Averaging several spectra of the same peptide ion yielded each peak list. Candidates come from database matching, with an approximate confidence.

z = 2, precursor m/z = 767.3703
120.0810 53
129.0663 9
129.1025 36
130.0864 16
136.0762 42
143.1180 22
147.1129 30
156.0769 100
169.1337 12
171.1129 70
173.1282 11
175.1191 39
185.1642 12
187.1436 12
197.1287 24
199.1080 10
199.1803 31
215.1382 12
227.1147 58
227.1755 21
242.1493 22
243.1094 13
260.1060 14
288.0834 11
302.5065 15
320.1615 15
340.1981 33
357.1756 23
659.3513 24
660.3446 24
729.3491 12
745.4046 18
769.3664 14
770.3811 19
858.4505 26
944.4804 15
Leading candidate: LGADGDFAQGYVIAH
How sure: very high
Competing matches: none in contention
Modified residues: none; Elemental formula: C69H100N18O22; Calculated mass: 1532.7260 Da; Explained intensity: 57%; Bond coverage: 8 of 14; Protein: Uncharacterized protein YpfJ (ypfJ, P64429); Protein's organism: Escherichia coli; Stretches of unproven order: L1-G2, G5-F7, A8-Q9, G10-V12
Ion assignments:
* 156.0769 = y1
* 227.1147 = y2
* 340.1981 = y3
* 659.3513 = y6
* 858.4505 = y8
* 171.1129 = b2
* 242.1493 = b3
* 357.1756 = b4
* 770.3811 = y7-17
* 143.1180 = a2
* 129.0663 = int(GA)
* 288.0834 = int(DGD)
* 320.1615 = int(GYV)
* 120.0810 = F immonium
* 136.0762 = Y immonium

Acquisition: This sample is of Escherichia coli origin. Fragmented by HCD.